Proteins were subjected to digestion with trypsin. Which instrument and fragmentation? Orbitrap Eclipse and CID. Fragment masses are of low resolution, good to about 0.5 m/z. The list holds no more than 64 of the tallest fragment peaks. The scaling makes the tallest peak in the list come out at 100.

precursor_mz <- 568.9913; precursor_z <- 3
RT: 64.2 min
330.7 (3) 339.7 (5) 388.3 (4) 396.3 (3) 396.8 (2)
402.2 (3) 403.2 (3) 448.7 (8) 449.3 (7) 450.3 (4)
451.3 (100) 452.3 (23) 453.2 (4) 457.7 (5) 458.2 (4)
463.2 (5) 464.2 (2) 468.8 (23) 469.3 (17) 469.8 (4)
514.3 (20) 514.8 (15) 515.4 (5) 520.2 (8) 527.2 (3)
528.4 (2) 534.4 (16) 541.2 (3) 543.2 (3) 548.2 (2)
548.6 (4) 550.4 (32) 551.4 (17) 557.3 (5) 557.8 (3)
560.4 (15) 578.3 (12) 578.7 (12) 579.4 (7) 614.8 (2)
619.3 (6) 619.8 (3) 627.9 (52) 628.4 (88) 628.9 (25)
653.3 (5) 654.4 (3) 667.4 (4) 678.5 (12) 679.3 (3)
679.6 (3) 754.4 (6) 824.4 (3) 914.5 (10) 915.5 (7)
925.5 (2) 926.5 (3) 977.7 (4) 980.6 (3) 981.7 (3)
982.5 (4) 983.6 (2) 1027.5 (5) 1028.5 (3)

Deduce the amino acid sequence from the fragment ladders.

Precursor m/z = 568.9913, charge = 3+, neutral mass = 1703.952 Da.

y-ion series, C-terminus onward, starting at 19.018 (water plus a proton):
y1 451.3: +432.3 = K(+304.21)
y2 550.4: +99.1 = V
y3 678.5: +128.1 = Q
How far from the last y ion to MH+? 1026.5 = an unread stretch

From the N-terminus, the b series, with one proton (1.007) as its origin:
b 653.3: +652.3 = an unread stretch
b 754.4: +101.1 = T
b 914.5: +160.1 = C(+57.02)
b 1027.5: +113.0 = L/I
Difference between MH+ less water and the last b ion: 659.4 = an unread stretch

Sequence with mass gaps: [652.3]TC[Carbamidomethyl]LQVK[TMTpro]. L stands for leucine or isoleucine, which have the same mass.

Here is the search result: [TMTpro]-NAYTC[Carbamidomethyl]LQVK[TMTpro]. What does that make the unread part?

652.3 Da is [TMTpro]-NAY, whose residues add up to 652.351.
Its calculated mass is 1703.953 Da, and the precursor gives 1703.952.

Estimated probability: 0.99
Annotation: 396.3 y4++; 448.7 b5-H2O++; 451.3 y1+; 452.3 y1+ isotope; 457.7 b5++; 514.3 b6++; 550.4 y2+; 578.7 b7++; 627.9 b8++; 653.3 b3+; 678.5 y3+; 679.3 y3+ isotope; 754.4 b4+; 914.5 b5+; 915.5 b5+ isotope; 1027.5 b6+; 1028.5 b6+ isotope